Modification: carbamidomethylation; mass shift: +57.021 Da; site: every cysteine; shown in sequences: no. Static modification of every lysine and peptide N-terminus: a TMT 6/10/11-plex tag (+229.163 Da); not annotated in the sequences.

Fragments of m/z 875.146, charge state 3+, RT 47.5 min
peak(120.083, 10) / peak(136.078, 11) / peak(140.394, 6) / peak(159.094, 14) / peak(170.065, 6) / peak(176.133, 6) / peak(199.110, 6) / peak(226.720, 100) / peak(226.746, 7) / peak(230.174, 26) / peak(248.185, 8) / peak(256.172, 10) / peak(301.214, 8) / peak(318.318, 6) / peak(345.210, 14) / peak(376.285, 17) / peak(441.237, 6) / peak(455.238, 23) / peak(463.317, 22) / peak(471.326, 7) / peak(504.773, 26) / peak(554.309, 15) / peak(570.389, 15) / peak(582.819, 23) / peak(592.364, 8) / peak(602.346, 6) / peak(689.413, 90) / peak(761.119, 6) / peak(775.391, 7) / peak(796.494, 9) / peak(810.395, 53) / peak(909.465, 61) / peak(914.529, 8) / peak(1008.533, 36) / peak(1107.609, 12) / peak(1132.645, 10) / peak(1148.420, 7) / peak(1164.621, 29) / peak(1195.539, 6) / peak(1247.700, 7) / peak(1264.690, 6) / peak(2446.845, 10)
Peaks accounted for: {"376.29": "y1", "463.32": "y2", "592.36": "y3", "689.41": "y4", "345.21": "y4++", "1132.65": "y8", "301.21": "b1", "810.40": "b6", "909.47": "b7", "1008.53": "b8", "1107.61": "b9", "1164.62": "b10", "256.17": "internal VVG", "136.08": "immonium Y", "159.09": "immonium W", "230.17": "cleaved tag"}
Top hit: AGSYSDVVVGVLDTGVWPESK
Match probability: 99%
Alternative assignments: none
Mods: only the fixed ones | Molecular formula: C113[13C]8H189N25[15N]2O37 | Backbone bonds with an ion: 11 of 20 | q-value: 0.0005 | Precursor neutral mass: 2622.416 Da

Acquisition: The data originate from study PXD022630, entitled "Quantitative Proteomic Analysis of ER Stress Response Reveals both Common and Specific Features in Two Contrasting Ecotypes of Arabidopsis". The origin of the sample is Arabidopsis thaliana. Sample conditions: material: whole seedlings. Enzymatic digestion was performed using trypsin. Peptides were fragmented with HCD and the spectra were recorded on Q Exactive.